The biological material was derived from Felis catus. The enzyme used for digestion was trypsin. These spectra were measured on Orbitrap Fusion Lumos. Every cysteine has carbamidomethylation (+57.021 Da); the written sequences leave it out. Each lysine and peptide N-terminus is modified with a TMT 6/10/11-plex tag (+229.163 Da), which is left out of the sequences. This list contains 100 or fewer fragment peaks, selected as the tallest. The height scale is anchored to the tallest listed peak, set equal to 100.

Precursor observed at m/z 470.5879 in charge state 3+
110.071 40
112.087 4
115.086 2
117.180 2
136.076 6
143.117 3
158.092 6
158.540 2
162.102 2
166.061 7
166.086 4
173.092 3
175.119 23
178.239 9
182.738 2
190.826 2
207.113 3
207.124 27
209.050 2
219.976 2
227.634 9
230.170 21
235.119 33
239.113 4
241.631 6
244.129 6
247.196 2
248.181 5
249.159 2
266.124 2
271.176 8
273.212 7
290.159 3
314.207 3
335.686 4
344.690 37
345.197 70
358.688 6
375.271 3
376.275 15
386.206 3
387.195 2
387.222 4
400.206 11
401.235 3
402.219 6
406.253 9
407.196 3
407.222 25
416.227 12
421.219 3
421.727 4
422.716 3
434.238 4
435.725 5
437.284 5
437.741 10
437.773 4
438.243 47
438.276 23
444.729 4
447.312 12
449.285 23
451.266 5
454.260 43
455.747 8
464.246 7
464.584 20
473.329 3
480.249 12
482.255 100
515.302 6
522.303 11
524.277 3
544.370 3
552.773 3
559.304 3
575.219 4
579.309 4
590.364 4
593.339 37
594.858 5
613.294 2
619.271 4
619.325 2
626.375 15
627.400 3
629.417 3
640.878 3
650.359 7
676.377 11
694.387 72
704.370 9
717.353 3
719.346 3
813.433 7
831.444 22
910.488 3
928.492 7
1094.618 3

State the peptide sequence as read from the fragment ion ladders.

For precursor m/z 470.5879 and charge 3+: neutral mass 1408.742 Da.

y ions: C-terminus first, starting mass water plus a proton (19.018):
y1 175.119: +156.101 = R
y3 451.266: +276.147 = a mass that would fit L/I + Y
y4 522.303: +71.037 = A
y5 593.339: +71.036 = A
y6 694.387: +101.048 = T
y7 831.444: +137.057 = H
y8 928.492: +97.048 = P
Beyond the last y ion, up to the whole peptide (MH+): 481.26 = a mass that would fit D + H, after taking off the terminal +229.16

We read the b series from the N-terminus, starting from a proton (1.007):
b1 345.197: +344.190 = D with the terminal +229.16
b2 482.255: +137.058 = H
b3 579.309: +97.054 = P

Putting the steps together: DHPHTAA[gap 276.147]R. This is not a full sequence.

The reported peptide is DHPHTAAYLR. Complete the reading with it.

276.147 = YL (calculated 276.147)
Peptide mass: 1408.741 Da (calculated).

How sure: near certain
Fragment ions: 175.119 y1 +R; 451.266 y3 +YL; 522.303 y4 +A; 593.339 y5 +A; 694.387 y6 +T; 831.444 y7 +H; 416.227 y7²⁺; 928.492 y8 +P; 345.197 b1 +D; 482.255 b2 +H; 241.631 b2²⁺; 579.309 b3 +P; 290.159 b3²⁺; 358.688 b4²⁺ +H; 444.729 b6²⁺ +TA; 480.249 b7²⁺ +A; 158.092 y1-NH3; 271.176 y2-NH3; 434.238 y3-NH3; 676.377 y6-H2O; 813.433 y7-H2O; 407.222 y7-H2O²⁺; 910.488 y8-H2O; 455.747 y8-H2O²⁺; 524.277 y9-H2O²⁺; 464.246 b2-H2O; 400.206 b5-H2O²⁺; 435.725 b6-H2O²⁺; 552.773 b8-H2O²⁺; 454.260 a2; 464.584 p-H2O³⁺; 173.092 int. TA; 207.124 int. HP-CO; 235.119 int. HP; 239.113 int. HT; 244.129 int. TAA; 110.071 imm. H; 112.087 imm. R-NH3; 136.076 imm. Y; 230.170 intact tag